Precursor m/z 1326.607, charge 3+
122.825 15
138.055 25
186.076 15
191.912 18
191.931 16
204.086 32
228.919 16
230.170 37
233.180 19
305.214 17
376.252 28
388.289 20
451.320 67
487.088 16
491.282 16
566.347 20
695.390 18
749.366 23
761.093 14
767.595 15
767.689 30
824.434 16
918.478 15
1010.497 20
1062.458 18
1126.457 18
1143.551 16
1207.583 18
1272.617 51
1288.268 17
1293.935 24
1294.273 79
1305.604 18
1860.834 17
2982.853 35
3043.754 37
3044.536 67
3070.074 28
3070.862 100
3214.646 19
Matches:
1. (+304.21)-AEEDM(+15.99)DDVLEK(+304.21)GEAEQS(+79.97)EEEGEEEDK(+304.21) [90%]
PTMs: a TMTpro tag on the N-terminus, oxidation on M5, a TMTpro tag on K11, phosphorylation on S17 and a TMTpro tag on K26; Chemical formula: C141[13C]21H257N32[15N]6O72PS; Calculated monoisotopic mass: 3976.7602 Da; Bonds covered: 10 of 25; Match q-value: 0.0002; Protein match: Microtubule-associated protein 1B (Map1b, P14873); Residues: 997-1022; Precursor neutral mass: 3976.799 Da
Fragment annotation:
| m/z | ion |
|---|---|
| 305.21 | intact tag |
| 376.25 | b1 |
| 451.32 | y1 |
| 566.35 | y2 |
| 695.39 | y3 |
| 749.37 | b4 |
| 824.43 | y4 |
| 1010.50 | y6 |
| 1062.46 | b7-CH4SO |
| 1126.46 | b7 |
| 1143.55 | b15++ |
| 1207.58 | b16++ |
| 1293.94 | precursor-H3PO4+++ |
| 1294.27 | precursor-H3PO4+++ isotope |

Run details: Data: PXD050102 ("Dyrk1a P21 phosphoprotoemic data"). Sampled organism(s): Mus musculus. Experimental condition: material: whole brain; time: postnatal day 21; extract: phosphopeptide immunoaffinity enrichment. The proteins underwent trypsin digestion. Mass spectrometer: Orbitrap Fusion. Fragmentation method: HCD.